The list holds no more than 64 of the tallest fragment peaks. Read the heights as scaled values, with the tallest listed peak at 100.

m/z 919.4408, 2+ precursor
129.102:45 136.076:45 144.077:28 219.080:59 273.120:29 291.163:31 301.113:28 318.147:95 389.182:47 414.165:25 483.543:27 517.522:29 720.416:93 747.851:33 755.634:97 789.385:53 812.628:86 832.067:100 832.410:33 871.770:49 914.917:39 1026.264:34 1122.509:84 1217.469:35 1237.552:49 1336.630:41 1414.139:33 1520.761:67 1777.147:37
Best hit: M[Oxidation]AVALVDGFEGNNNVGSK
ID confidence: strong
Modifications: oxidation on M1
Chemical formula: C77H124N22O28S
Monoisotopic mass: 1836.8676 Da
Precursor error: -0.3 ppm
Intensity explained: 41%
Protein match: beta-glucosidase (SAMN05444388_101370, A0A1M5GE14)
Position in protein: 200-217
Protein's organism: Flavobacterium johnsoniae
Order taken from the database: M1-A2, G8-E10, G11-V15, G16-K18
Fragment assignments:
291.163: y3 +GSK
789.385: y8
1122.509: y11 +GFE
1237.552: y12 +D
1336.630: y13 +V
1520.761: y15 +AL
219.080: b2 +M[Oxidation]A
318.147: b3 +V
389.182: b4 +A
129.102: y1-H2O
301.113: int(EGN)

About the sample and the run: Species sampled: Flavobacterium johnsoniae. Conditions of this sample: strain: CJ1827 (streptomycin-resistant derivative of ATCC 17061); material: cell lysate; medium: Casitone Yeast Extract (CYE); extract: anti-GFP co-immunoprecipitation after DSSO cross-linking. Digestion: trypsin. Data acquired on Q Exactive Plus. Fragment m/z values are singly charged equivalents where a charge could be assigned, and as recorded otherwise.